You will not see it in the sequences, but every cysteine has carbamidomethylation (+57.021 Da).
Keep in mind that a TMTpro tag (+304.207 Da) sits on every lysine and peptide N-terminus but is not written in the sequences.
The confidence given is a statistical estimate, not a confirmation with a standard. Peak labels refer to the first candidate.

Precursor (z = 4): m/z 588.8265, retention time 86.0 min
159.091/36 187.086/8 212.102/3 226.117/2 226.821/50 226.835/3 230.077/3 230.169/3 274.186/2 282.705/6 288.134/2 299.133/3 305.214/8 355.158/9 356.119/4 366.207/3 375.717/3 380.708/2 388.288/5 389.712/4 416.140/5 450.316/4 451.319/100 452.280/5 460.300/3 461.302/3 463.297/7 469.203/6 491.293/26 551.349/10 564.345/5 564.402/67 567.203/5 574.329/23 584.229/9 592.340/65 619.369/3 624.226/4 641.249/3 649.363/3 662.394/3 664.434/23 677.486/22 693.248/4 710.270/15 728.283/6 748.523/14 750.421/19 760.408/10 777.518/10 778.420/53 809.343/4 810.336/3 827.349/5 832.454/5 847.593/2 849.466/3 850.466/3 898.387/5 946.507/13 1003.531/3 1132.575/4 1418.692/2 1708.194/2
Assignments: 451.319 -> y1; 564.402 -> y2; 282.705 -> y2(2+); 677.486 -> y3; 748.523 -> y4; 847.593 -> y5; 491.293 -> b1; 592.340 -> b2; 778.420 -> b3; 946.507 -> b5; 1003.531 -> b6; 1132.575 -> b7; 574.329 -> b2-H2O; 760.408 -> b3-H2O; 463.297 -> a1; 564.345 -> a2; 750.421 -> a3; 226.117 -> int(PAG); 230.077 -> int(ND); 288.134 -> int(TW); 355.158 -> int(PAGE); 416.140 -> int(GEND); 469.203 -> int(PAGEN); 584.229 -> int(PAGEND); 159.091 -> immonium W; 305.214 -> intact tag
Suggested sequence: WTWPAGENDGSVALLK - 99%
Elemental formula: C96[13C]14H168N22[15N]4O30
Calculated monoisotopic mass: 2351.2771 Da
Mass error: -0.1 ppm
Backbone bonds with an ion: 11 of 15
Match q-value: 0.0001
Stretches of unproven order: P4-A5, N8-S11

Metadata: Proteolysis: trypsin. MS instrument: Orbitrap Fusion Lumos.